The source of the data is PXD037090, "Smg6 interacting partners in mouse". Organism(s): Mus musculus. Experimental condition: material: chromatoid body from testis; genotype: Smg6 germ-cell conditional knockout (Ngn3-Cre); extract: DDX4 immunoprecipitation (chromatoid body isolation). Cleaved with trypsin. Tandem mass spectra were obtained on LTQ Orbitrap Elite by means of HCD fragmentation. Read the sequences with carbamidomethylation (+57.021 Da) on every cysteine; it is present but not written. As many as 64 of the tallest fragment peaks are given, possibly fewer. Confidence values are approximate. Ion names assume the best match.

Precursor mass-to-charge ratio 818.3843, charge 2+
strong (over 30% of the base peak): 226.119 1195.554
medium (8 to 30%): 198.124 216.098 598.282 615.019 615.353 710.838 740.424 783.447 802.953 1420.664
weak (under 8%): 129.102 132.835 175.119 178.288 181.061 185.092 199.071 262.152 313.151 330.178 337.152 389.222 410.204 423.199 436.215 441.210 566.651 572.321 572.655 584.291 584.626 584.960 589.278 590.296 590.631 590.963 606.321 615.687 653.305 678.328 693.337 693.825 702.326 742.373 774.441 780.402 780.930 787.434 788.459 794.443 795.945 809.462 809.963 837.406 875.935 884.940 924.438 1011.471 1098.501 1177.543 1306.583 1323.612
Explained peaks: 175.119 = y1; 262.152 = y2; 436.215 = y4; 606.321 = y6; 837.406 = y9; 924.438 = y10; 1011.471 = y11; 1098.501 = y12; 1195.554 = y13; 598.282 = y13(2+); 1323.612 = y14; 1420.664 = y15; 710.838 = y15(2+); 216.098 = b2; 313.151 = b3; 441.210 = b4; 410.204 = y9-H2O(2+); 1177.543 = y13-H2O; 589.278 = y13-H2O(2+); 1306.583 = y14-NH3; 653.305 = y14-H2O(2+); 702.326 = y15-NH3(2+); 199.071 = b2-NH3; 423.199 = b4-H2O; 185.092 = internal PS; 198.124 = internal QP-CO; 226.119 = internal QP
Potential peptides:
1) SQPQPSSSGSSGLSSSR (confidence 0.99)
PTMs: none; Molecular formula: C63H106N22O29; Precursor error: +2.7 ppm; Bond coverage: 11 of 16; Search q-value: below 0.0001